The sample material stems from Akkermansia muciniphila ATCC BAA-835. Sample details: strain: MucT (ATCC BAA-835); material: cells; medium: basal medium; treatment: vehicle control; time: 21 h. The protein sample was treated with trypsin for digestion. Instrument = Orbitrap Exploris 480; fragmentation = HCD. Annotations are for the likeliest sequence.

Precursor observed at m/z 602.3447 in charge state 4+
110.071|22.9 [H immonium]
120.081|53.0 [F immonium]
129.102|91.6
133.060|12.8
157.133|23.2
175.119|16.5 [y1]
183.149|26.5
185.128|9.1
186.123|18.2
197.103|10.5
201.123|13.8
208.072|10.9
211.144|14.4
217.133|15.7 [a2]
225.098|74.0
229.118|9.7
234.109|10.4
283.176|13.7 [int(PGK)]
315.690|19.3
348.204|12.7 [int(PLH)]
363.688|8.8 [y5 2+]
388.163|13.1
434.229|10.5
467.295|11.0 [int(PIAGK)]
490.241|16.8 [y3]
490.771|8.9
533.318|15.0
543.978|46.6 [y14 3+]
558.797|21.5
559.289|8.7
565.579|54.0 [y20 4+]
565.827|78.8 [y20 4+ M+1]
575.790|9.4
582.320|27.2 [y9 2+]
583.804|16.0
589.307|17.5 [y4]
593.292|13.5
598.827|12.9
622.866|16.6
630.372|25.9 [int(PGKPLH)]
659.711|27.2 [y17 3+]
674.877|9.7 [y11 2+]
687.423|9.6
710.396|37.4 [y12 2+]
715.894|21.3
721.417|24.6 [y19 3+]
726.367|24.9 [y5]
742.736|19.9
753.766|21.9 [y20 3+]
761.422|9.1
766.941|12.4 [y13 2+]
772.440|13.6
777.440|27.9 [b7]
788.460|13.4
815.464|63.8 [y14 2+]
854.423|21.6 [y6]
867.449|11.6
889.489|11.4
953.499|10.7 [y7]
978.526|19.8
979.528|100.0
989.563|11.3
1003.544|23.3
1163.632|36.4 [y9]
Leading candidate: FPGKPLHPIAGKPLVQHVWER
Confidence in the match: confident, 99%
Modified residues: none | Molecular formula: C115H176N32O25 | Protein's organism: Akkermansia muciniphila | Precursor neutral mass: 2405.350 Da